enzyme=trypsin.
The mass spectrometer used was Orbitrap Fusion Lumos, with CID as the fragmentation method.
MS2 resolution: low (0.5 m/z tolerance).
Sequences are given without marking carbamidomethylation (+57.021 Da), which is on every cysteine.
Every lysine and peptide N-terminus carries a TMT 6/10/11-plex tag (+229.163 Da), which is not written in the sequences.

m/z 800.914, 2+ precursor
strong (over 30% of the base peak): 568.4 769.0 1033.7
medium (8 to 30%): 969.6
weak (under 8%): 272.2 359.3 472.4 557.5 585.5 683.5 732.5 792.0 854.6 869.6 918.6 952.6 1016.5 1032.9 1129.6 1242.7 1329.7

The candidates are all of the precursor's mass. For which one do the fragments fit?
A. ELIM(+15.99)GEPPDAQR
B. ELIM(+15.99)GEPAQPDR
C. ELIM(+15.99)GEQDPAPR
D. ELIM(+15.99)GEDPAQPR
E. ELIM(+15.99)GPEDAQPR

Candidate D. Matching b and y ions: 10 for A, 10 for B, 12 for C, 14 for D and 10 for E.

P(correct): 99%
Ions assigned:
y2 272.2
b1 359.3
b2 472.4
a3 557.5
y5 568.4
b3 585.5
y6 683.5
b4 732.5
precursor-H2O++ 792.0
y8 869.6
b6 918.6
b7 1033.7
y10 1129.6
b10 1329.7